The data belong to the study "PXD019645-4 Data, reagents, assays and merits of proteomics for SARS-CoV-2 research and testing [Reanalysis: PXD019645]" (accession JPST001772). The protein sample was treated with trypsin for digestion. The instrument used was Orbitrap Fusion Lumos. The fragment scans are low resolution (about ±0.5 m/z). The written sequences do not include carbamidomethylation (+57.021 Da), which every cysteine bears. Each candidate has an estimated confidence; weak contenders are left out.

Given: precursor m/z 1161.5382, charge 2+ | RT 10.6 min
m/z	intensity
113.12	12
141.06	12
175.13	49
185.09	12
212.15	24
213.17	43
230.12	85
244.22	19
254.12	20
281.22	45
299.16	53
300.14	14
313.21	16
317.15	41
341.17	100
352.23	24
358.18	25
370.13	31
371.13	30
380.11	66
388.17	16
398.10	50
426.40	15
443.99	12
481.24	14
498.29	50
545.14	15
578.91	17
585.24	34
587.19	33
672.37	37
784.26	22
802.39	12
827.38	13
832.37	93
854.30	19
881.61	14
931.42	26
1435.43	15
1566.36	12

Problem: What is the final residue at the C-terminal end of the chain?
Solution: R (arginine).

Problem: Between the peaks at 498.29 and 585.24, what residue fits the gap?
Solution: Difference 86.95, in line with serine (S) (residue mass 87.03).

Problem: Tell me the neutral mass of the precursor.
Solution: 2321.062 Da, from (m/z − 1.00728) × 2.

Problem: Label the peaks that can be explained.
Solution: 175.13: y1, 212.15: b2-H2O, 230.12: b2, 299.16: b3-H2O, 317.15: b3, 388.17: a4, 398.10: b4-H2O, 481.24: y4-NH3, 498.29: y4, 585.24: y5, 672.37: y6, 784.26: y14++, 832.37: y7, 931.42: y8

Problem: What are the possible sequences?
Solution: QTSVPDQMDNTSSVCSSPLIR
Assignment confidence: very high

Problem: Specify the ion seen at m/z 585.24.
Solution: The ion at m/z 585.24 is y5, corresponding to the last 5 residues (SPLIR), charge 1+.

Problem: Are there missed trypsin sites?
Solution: None were missed.